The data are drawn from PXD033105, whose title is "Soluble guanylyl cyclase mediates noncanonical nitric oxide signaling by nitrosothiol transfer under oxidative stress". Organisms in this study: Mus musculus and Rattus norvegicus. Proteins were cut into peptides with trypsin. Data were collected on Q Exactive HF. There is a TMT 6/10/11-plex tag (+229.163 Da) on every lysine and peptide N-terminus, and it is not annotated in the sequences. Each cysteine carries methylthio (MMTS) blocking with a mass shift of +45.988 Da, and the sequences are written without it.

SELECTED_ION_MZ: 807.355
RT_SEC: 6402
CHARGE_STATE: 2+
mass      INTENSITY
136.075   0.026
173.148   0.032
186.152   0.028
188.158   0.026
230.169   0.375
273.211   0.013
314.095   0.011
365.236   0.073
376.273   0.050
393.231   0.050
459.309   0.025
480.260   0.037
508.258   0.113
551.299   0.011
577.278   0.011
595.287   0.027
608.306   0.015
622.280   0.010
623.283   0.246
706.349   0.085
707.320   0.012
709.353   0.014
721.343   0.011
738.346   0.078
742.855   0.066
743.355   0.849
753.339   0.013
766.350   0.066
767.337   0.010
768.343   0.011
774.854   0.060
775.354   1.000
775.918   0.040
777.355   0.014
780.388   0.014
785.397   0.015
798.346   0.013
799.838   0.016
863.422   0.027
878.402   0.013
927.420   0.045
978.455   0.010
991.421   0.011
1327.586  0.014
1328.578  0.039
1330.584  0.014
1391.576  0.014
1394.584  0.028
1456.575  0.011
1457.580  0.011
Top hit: YDDM[+15.9949]ATCM[+15.9949]K 99%
Modified residues: oxidation on M4 and oxidation on M8
Monoisotopic mass: 1612.7011 Da
Cleavages seen: 4 of 8
Observed mass: 1612.695 Da
Marked peaks:
imm. Y 136.08
tag ion 230.17
a1 365.24
y1 376.27
b1 393.23
y2-CH4SO 459.31
a2 480.26
b2 508.26
a3 595.29
y3-CH4SO 608.31
b3 623.28
y4-CH4SO 709.35
precursor-CH4SO 2+ 775.35
b5-CH4SO 777.36
y5-CH4SO 780.39
precursor-H2O 2+ 798.35
b6-CH4SO 878.40
y6-CH4SO 927.42
y6 991.42